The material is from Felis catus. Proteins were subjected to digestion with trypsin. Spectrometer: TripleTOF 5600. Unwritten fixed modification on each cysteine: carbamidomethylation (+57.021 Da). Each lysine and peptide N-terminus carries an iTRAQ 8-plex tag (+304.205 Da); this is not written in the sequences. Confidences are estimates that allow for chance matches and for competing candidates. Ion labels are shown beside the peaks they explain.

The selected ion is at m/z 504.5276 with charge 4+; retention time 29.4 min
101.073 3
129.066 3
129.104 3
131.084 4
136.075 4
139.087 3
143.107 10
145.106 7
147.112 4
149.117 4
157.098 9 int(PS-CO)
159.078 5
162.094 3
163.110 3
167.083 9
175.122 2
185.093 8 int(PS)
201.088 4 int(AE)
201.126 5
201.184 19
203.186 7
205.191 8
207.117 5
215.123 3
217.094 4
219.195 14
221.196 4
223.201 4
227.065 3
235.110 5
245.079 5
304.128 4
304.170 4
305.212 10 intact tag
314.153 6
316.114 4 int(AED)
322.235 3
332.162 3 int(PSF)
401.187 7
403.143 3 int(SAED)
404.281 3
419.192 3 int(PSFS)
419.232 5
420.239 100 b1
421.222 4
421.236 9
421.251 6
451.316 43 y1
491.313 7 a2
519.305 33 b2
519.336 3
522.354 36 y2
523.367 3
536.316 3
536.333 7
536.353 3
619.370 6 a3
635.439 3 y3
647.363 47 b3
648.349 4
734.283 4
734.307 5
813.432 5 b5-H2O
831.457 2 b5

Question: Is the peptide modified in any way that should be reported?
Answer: Negative.

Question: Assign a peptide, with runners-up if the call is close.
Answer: DVQPSFSAEDIAK - firm